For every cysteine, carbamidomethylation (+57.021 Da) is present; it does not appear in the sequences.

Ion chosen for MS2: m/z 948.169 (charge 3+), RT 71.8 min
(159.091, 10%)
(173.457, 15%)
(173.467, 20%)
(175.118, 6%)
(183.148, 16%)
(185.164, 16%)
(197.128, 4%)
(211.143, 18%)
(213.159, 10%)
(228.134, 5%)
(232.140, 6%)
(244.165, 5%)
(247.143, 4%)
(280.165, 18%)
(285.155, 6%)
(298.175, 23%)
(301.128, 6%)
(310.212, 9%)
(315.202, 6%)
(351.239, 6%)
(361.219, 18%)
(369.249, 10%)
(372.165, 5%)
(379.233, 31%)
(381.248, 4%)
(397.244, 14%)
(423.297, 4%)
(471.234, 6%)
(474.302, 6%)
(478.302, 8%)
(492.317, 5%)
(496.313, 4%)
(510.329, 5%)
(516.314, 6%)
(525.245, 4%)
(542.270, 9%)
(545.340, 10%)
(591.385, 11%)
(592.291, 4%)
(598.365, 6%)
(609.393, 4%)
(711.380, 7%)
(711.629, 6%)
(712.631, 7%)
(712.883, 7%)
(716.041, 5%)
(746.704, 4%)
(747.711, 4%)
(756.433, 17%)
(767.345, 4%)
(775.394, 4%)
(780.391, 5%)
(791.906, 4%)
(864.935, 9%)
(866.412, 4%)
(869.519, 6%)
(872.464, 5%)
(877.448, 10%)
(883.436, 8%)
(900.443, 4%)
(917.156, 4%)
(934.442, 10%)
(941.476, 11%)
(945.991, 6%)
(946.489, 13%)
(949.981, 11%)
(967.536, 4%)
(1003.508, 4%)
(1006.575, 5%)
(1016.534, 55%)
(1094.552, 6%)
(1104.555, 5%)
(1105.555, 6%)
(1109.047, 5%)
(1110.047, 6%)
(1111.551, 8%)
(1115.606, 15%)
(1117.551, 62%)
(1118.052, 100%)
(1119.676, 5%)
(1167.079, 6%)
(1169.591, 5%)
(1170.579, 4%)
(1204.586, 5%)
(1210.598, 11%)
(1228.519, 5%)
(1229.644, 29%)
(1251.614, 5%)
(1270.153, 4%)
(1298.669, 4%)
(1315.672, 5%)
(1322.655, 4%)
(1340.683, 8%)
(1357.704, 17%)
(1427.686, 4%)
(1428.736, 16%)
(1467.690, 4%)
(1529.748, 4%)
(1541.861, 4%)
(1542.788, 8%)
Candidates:
1. VLPLSVPMDGEYGLHDIHIGTPAVVGR	50%
2. VLPLSVPMDGEYGLHDLHIGTPAVVGR	50%
These differ only by I and L, which have the same mass.
Measured neutral mass: 2841.485 Da
What each peak is, assuming the first: {"y(1)": 175.118, "a(2)": 185.164, "b(2)": 213.159, "y(2)": 232.140, "internal-PLS-H2O": 280.165, "internal-PLS": 298.175, "b(3)": 310.212, "internal-PLSV": 397.244, "b(4)": 423.297, "internal-YGLH": 471.234, "b(5)-H2O": 492.317, "b(5)": 510.329, "b(6)-H2O": 591.385, "y(6)": 598.365, "b(6)": 609.393, "y(8)": 756.433, "y(9)": 869.519, "y(25) 3+": 877.448, "y(18) 2+": 945.991, "y(19) 2+": 1003.508, "y(10)": 1006.575, "y(21)-NH3 2+": 1109.047, "y(21) 2+": 1117.551, "y(21) 2+ iso1": 1118.052, "y(22) 2+": 1167.079, "y(23) 2+": 1210.598, "y(25) 2+": 1315.672, "y(15)": 1541.861}

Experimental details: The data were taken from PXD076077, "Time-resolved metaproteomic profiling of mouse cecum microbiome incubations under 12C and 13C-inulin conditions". The peptides come from proteins digested with trypsin. Note that the data were acquired on Orbitrap Fusion with HCD fragmentation.